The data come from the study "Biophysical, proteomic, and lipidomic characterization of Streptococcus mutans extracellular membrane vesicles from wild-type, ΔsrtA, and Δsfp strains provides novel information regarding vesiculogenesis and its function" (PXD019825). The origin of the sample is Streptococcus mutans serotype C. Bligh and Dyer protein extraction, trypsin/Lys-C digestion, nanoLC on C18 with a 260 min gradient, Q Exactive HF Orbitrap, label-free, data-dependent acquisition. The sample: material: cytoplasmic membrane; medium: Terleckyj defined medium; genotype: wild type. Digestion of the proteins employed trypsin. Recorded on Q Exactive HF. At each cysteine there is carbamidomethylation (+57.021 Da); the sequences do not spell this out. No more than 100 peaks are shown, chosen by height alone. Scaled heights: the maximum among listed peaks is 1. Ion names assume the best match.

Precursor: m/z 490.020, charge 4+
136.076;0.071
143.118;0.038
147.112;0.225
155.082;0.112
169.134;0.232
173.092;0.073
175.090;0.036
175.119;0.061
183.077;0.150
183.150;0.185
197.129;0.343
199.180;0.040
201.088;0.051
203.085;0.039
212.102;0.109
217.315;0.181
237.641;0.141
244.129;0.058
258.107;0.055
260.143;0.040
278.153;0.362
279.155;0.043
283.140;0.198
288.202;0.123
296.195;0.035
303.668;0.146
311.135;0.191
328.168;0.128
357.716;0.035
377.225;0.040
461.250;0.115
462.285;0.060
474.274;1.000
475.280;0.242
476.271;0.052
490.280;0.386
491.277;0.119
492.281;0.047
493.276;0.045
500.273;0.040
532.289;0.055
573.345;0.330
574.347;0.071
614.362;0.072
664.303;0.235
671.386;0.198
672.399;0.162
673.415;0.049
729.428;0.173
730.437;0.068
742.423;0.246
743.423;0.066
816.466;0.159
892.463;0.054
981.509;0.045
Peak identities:
  147.112 y1
  278.153 y2
  377.225 y3
  474.274 y4
  237.641 y4++
  573.345 y5
  672.399 y6
  729.428 y7
  816.466 y8
  201.088 b2
  258.107 b3
  500.273 b11++
  260.143 y2-H2O
  183.077 b2-H2O
  311.135 b4-H2O
  981.509 b11-H2O
  173.092 a2
  169.134 internal VP-CO
  197.129 internal VP
  244.129 internal SGV
  296.195 internal VVP
  328.168 internal PVM
  614.362 internal PIKGFA
  279.155 y2 isotope
  475.280 y4 isotope
  574.347 y5 isotope
  730.437 y7 isotope
Best candidate: EAGAPIKGFAGAASGVVPVMK
Confidence: 99%
Formula: C88H145N23O25S
Cleavages seen: 11 of 20
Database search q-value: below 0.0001
Organism: Streptococcus mutans
Precursor neutral mass: 1956.051 Da